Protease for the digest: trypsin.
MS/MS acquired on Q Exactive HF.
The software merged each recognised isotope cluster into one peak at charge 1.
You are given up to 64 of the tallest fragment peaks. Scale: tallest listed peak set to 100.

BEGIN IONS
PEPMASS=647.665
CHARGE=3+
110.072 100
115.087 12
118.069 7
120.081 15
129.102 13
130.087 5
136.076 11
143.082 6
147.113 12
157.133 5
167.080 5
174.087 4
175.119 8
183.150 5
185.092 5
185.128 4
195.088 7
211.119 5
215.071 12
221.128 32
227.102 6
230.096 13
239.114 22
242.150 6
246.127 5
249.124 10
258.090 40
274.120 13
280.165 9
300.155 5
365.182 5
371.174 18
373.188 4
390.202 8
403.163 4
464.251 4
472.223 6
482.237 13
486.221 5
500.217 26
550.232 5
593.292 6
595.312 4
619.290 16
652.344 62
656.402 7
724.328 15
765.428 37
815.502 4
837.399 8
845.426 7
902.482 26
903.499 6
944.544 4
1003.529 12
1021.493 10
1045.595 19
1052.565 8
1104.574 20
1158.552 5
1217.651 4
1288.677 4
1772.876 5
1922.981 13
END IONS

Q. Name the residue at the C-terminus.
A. R = arginine.

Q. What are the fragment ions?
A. 175.119 y1 | 482.237 y4 | 595.312 y5 | 652.344 y6 | 765.428 y7 | 902.482 y8 | 1003.529 y9 | 1104.574 y10 | 1217.651 y11 | 1288.677 y12 | 239.114 b2 | 724.328 b7 | 837.399 b8 | 1021.493 b10-H2O | 1158.552 b11-H2O | 211.119 a2 | 157.133 internal AL-CO | 185.128 internal AL | 300.155 internal DAL | 110.072 H immonium | 136.076 Y immonium

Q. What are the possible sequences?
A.
  HTDALDAITTHLGIGSYR: almost certain

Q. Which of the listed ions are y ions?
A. y1, y4, y5, y6, y7, y8, y9, y10, y11 and y12.